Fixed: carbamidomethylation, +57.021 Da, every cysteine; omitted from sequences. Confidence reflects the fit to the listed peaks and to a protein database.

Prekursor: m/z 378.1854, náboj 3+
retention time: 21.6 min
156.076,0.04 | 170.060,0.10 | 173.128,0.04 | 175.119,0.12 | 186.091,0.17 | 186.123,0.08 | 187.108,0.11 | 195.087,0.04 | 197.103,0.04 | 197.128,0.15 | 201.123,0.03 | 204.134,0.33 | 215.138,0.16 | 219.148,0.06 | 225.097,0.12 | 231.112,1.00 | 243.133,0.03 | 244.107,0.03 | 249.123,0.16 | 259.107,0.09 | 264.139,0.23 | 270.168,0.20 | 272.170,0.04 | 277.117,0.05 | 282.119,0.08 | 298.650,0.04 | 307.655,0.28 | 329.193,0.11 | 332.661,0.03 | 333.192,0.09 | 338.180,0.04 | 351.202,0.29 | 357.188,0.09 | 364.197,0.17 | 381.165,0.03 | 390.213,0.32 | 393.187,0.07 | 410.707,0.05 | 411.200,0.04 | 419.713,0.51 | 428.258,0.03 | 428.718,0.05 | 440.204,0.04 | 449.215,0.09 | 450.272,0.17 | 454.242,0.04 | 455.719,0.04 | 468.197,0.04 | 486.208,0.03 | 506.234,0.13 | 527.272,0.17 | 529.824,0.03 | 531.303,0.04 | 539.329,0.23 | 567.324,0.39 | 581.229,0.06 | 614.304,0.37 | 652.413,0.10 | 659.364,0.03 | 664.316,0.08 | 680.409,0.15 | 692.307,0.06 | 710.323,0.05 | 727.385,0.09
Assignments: 333.192 [y2], 390.213 [y3], 527.272 [y4], 264.139 [y4²⁺], 614.304 [y5], 307.655 [y5²⁺], 727.385 [y6], 364.197 [y6²⁺], 243.133 [y6³⁺], 428.718 [y7²⁺], 277.117 [b2], 298.650 [y5-H2O²⁺], 419.713 [y7-H2O²⁺], 259.107 [b2-H2O], 249.123 [a2], 282.119 [int(SHG)], 338.180 [int(LSH)], 381.165 [int(HGW)], 468.197 [int(SHGW)]
Best match: EFELSHGWK (99%)
Mods: none
Chemical formula: C53H73N13O15
Calculated monoisotopic mass: 1131.5349 Da
Precursor error: -0.5 ppm
Bonds covered: 6 of 8
Neutral mass: 1131.534 Da
Likely interfering peptide: AERPLIVFGK (3+, m/z 377.23): 204.134 [y2], 351.202 [y3], 357.188 [b3], 450.272 [y4], 454.242 [b4], 567.324 [b5], 680.409 [b6]

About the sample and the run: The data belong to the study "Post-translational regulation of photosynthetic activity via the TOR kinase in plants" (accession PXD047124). The origin of the sample is Nicotiana benthamiana. Conditions of this sample: material: leaf; treatment: vehicle (DMSO). For digestion, trypsin was used. Instrument: Q Exactive; fragmentation: HCD.